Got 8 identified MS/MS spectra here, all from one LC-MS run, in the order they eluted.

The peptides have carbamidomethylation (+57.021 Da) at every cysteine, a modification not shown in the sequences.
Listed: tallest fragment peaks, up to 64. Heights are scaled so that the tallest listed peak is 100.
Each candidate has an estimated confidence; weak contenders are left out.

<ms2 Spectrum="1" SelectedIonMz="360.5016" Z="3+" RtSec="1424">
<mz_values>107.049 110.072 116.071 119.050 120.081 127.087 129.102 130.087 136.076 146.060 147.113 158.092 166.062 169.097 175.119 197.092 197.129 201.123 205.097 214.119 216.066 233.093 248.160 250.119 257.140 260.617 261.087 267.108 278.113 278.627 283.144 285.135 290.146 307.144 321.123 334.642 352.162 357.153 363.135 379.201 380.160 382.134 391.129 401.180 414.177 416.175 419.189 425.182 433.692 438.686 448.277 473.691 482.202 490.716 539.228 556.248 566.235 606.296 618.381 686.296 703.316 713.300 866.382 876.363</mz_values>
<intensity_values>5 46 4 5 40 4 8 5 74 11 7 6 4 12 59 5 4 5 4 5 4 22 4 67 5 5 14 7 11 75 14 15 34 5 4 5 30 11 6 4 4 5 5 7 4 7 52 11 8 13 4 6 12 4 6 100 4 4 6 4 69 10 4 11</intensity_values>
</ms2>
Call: VNYFHEDR
How sure: secure, 99%
Formula: C48H66N14O15
Matched intensity: 75%
Cleavages seen: 7 of 7
Explained peaks:
* 110.072 = immonium H
* 120.081 = immonium F
* 136.076 = immonium Y
* 158.092 = y1-NH3+
* 175.119 = y1+
* 197.092 = b2-NH3+
* 214.119 = b2+
* 250.119 = NY-CO internal
* 257.140 = FH-CO internal
* 267.108 = HE internal
* 278.113 = NY internal
* 278.627 = y4++
* 285.135 = FH internal
* 290.146 = y2+
* 352.162 = y5++
* 382.134 = HED internal
* 401.180 = y3-H2O+
* 414.177 = FHE internal
* 419.189 = y3+
* 425.182 = y6-NH3++
* 433.692 = y6++
* 482.202 = y7-NH3++
* 490.716 = y7++
* 556.248 = y4+
* 686.296 = y5-NH3+
* 703.316 = y5+
* 866.382 = y6+

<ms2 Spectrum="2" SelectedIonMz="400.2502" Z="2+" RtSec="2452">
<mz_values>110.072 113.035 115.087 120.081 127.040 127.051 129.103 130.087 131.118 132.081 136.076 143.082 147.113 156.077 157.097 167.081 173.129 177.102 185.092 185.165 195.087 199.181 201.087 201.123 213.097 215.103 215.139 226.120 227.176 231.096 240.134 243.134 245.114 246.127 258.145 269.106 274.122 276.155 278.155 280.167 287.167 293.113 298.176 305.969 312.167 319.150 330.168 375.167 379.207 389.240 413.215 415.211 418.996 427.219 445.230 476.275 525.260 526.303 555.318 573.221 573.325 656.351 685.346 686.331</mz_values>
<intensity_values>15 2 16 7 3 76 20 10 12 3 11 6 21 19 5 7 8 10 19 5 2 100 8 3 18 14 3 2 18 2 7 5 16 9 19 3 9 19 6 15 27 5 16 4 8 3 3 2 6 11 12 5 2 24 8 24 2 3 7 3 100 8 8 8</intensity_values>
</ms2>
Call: ILPSIEK
How sure: probable, 95%
Formula: C37H66N8O11
Matched intensity: 57%
Cleavages seen: 5 of 6
Explained peaks:
* 129.103 = y1-H2O+
* 130.087 = y1-NH3+
* 147.113 = y1+
* 157.097 = PS-CO internal
* 167.081 = PS-H2O internal
* 173.129 = SI-CO internal
* 185.092 = PS internal
* 199.181 = a2+
* 201.123 = SI internal
* 215.139 = IE-CO internal
* 227.176 = b2+
* 243.134 = IE internal
* 258.145 = y2-H2O+
* 276.155 = y2+
* 280.167 = LPS-H2O internal
* 287.167 = y5++
* 298.176 = LPS internal
* 330.168 = SIE internal
* 389.240 = y3+
* 427.219 = PSIE internal
* 476.275 = y4+
* 555.318 = y5-H2O+
* 573.325 = y5+

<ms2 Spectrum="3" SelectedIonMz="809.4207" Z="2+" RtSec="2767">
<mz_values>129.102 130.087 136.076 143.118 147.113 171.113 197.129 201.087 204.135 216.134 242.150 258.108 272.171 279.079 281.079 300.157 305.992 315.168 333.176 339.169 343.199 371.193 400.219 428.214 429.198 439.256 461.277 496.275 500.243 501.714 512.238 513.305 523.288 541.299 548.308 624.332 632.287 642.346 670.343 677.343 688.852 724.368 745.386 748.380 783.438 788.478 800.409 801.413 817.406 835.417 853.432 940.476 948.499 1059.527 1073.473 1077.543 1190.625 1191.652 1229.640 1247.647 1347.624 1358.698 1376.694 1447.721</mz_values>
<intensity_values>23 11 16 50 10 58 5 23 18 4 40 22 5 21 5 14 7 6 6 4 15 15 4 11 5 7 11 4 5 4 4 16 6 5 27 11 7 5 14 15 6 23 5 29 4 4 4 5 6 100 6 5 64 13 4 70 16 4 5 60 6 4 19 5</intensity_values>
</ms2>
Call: GLAEGLEISAESKEGK
How sure: secure, 99%
Formula: C68H116N18O27
Matched intensity: 86%
Cleavages seen: 14 of 15
Explained peaks:
* 129.102 = y1-H2O+
* 130.087 = y1-NH3+
* 143.118 = a2+
* 147.113 = y1+
* 171.113 = b2+
* 201.087 = AE internal
* 204.135 = y2+
* 216.134 = SK internal
* 242.150 = b3+
* 258.108 = AEG internal
* 300.157 = EGL internal
* 315.168 = y3-H2O+
* 333.176 = y3+
* 343.199 = a4+
* 371.193 = b4+
* 400.219 = a5+
* 428.214 = b5+
* 429.198 = EGLE internal
* 461.277 = y4+
* 513.305 = a6+
* 523.288 = b6-H2O+
* 541.299 = b6+
* 548.308 = y5+
* 624.332 = y12++
* 642.346 = a7+
* 670.343 = b7+
* 677.343 = y6+
* 688.852 = y13++
* 724.368 = y14++
* 748.380 = y7+
* 800.409 = parent-H2O++
* 817.406 = y8-H2O+
* 835.417 = y8+
* 948.499 = y9+
* 1059.527 = y10-H2O+
* 1077.543 = y10+
* 1190.625 = y11+
* 1229.640 = y12-H2O+
* 1247.647 = y12+
* 1358.698 = y13-H2O+
* 1376.694 = y13+
* 1447.721 = y14+

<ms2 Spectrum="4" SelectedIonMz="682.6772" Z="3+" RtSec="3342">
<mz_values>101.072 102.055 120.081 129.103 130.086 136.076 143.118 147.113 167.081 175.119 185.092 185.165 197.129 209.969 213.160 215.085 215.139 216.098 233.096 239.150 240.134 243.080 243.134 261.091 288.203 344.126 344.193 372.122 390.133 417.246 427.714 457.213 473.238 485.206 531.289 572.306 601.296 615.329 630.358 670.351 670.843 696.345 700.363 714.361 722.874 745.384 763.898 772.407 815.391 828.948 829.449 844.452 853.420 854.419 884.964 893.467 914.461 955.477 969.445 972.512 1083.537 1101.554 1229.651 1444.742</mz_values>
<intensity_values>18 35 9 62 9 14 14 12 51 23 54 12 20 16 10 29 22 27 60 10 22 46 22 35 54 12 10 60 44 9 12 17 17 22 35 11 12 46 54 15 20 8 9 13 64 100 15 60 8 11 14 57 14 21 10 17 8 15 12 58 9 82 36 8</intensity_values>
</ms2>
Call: EMEIVSQKEQVDVNELR
How sure: secure, 99%
Formula: C85H144N24O32S
Matched intensity: 74%
Cleavages seen: 14 of 16
Explained peaks:
* 101.072 = immonium Q
* 102.055 = a1+
* 175.119 = y1+
* 185.165 = IV-CO internal
* 213.160 = IV internal
* 215.139 = EI-CO internal
* 216.098 = SQ internal
* 233.096 = a2+
* 243.080 = b2-H2O+
* 243.134 = EI internal
* 261.091 = b2+
* 288.203 = y2+
* 344.193 = SQK internal
* 372.122 = b3-H2O+
* 390.133 = b3+
* 417.246 = y3+
* 473.238 = b8++
* 485.206 = b4-H2O+
* 531.289 = y4+
* 615.329 = y10++
* 630.358 = y5+
* 670.351 = y11-H2O++
* 670.843 = y11-NH3++
* 714.361 = y12-NH3++
* 722.874 = y12++
* 745.384 = y6+
* 763.898 = y13-NH3++
* 772.407 = y13++
* 815.391 = b14++
* 828.948 = y14++
* 829.449 = y14++ iso1
* 844.452 = y7+
* 884.964 = y15-NH3++
* 893.467 = y15++
* 955.477 = y8-NH3+
* 972.512 = y8+
* 1083.537 = y9-H2O+
* 1101.554 = y9+
* 1229.651 = y10+
* 1444.742 = y12+

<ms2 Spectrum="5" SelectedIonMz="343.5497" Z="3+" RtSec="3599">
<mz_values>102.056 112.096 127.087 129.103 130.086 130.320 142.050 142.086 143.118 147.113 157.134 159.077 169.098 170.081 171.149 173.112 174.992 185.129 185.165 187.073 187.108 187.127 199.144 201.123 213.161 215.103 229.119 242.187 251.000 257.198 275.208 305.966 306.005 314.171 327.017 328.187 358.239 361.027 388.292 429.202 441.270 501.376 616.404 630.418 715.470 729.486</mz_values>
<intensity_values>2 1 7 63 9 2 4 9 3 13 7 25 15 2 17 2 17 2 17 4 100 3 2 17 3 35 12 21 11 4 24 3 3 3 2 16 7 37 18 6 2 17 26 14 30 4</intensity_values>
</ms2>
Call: VDVVDILKK
How sure: secure, 99%
Formula: C47H85N11O14
Matched intensity: 69%
Cleavages seen: 7 of 8
Explained peaks:
* 129.103 = y1-H2O+
* 130.086 = y1-NH3+
* 147.113 = y1+
* 171.149 = VV-CO internal
* 187.108 = a2+
* 199.144 = VV internal
* 201.123 = DI-CO internal
* 215.103 = b2+
* 229.119 = DI internal
* 242.187 = LK internal
* 257.198 = y2-H2O+
* 275.208 = y2+
* 314.171 = b3+
* 328.187 = VDI internal
* 358.239 = y6++
* 388.292 = y3+
* 429.202 = DVVD internal
* 441.270 = VDIL internal
* 501.376 = y4+
* 616.404 = y5+
* 715.470 = y6+

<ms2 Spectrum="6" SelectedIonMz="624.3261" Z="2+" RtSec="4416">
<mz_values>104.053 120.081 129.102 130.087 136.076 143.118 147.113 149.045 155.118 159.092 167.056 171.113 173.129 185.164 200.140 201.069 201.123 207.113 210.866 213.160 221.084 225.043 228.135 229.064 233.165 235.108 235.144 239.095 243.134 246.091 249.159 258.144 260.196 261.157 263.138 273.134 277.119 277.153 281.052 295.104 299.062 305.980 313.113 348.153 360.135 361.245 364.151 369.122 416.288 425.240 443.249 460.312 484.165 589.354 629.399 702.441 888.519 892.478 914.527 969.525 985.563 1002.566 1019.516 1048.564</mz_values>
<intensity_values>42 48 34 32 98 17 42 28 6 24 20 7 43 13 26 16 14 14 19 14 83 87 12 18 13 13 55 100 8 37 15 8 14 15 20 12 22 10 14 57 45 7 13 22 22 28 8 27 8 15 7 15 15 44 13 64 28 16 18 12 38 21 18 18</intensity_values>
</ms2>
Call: MNNWIEVTIK
How sure: secure, 99%
Formula: C56H90N14O16S
Matched intensity: 28%
Cleavages seen: 8 of 9
Explained peaks:
* 104.053 = immonium M
* 129.102 = y1-H2O+
* 130.087 = y1-NH3+
* 147.113 = y1+
* 159.092 = immonium W
* 229.064 = b2-NH3+
* 246.091 = b2+
* 260.196 = y2+
* 360.135 = b3+
* 361.245 = y3+
* 443.249 = IEVT internal
* 460.312 = y4+
* 589.354 = y5+
* 702.441 = y6+
* 888.519 = y7+
* 1002.566 = y8+
Probably mixed in: VYAGDIAAAVGLK [z=2] - b2+ 263.138, y4+ 416.288, y7+ 629.399, y10+ 914.527, y11+ 985.563

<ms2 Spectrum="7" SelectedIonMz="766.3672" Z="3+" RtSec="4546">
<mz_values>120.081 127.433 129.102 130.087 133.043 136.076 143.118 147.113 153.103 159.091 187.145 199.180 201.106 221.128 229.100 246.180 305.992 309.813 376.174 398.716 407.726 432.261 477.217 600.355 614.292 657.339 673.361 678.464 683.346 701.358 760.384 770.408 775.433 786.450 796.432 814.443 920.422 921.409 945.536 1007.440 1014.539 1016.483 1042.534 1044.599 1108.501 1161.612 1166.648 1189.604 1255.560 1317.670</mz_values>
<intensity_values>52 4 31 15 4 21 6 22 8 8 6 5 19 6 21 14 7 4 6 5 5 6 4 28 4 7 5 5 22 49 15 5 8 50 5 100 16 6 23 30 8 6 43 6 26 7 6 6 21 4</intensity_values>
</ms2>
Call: RVTEGGTLPMFTSCCPAWVK
How sure: secure, 99%
Formula: C100H157N27O29S3
Matched intensity: 81%
Cleavages seen: 11 of 19
Explained peaks:
* 120.081 = immonium F
* 129.102 = y1-H2O+
* 130.087 = y1-NH3+
* 133.043 = immonium C(cam)
* 147.113 = y1+
* 159.091 = immonium W
* 201.106 = PM-CO internal
* 229.100 = PM internal
* 246.180 = y2+
* 398.716 = b8-H2O++
* 407.726 = b8++
* 432.261 = y3+
* 477.217 = PMFT internal
* 600.355 = y5+
* 673.361 = a7+
* 683.346 = b7-H2O+
* 701.358 = b7+
* 760.384 = y6+
* 786.450 = a8+
* 796.432 = b8-H2O+
* 814.443 = b8+
* 920.422 = y7+
* 1007.440 = y8+
* 1014.539 = a10+
* 1042.534 = b10+
* 1108.501 = y9+
* 1161.612 = a11+
* 1189.604 = b11+
* 1255.560 = y10+

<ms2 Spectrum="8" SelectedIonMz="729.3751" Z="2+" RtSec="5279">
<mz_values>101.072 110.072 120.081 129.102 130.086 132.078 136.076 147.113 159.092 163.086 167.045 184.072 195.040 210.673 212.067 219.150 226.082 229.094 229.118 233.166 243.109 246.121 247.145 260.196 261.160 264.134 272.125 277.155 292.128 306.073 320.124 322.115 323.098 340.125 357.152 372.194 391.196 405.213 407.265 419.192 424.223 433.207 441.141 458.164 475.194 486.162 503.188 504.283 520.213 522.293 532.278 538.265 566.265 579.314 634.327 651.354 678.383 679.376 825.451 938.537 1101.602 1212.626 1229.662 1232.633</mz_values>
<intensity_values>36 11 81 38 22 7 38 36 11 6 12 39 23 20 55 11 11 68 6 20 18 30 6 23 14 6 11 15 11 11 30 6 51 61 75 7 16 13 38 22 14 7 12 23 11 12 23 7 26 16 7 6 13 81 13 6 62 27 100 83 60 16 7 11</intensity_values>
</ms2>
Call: NNQYLFVGDFIK
How sure: secure, 99%
Formula: C69H100N16O19
Matched intensity: 75%
Cleavages seen: 10 of 11
Explained peaks:
* 101.072 = immonium Q
* 120.081 = immonium F
* 129.102 = y1-H2O+
* 130.086 = y1-NH3+
* 136.076 = immonium Y
* 147.113 = y1+
* 212.067 = b2-NH3+
* 219.150 = FV-CO internal
* 229.094 = b2+
* 233.166 = LF-CO internal
* 243.109 = NQ internal
* 247.145 = FV internal
* 260.196 = y2+
* 261.160 = LF internal
* 264.134 = QY-CO internal
* 272.125 = VGD internal
* 277.155 = YL internal
* 292.128 = QY internal
* 320.124 = GDF internal
* 340.125 = b3-NH3+
* 357.152 = b3+
* 405.213 = QYL internal
* 407.265 = y3+
* 419.192 = FVGD internal
* 424.223 = YLF internal
* 433.207 = GDFI internal
* 503.188 = b4-NH3+
* 504.283 = y4-H2O+
* 520.213 = b4+
* 522.293 = y4+
* 579.314 = y5+
* 678.383 = y6+
* 825.451 = y7+
* 938.537 = y8+
* 1101.602 = y9+
* 1212.626 = y10-NH3+
* 1229.662 = y10+

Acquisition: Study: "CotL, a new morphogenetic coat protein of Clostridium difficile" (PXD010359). Taxonomy: Clostridioides difficile 630. Cleaved with trypsin. Peptides were fragmented with HCD and the spectra were recorded on Q Exactive HF.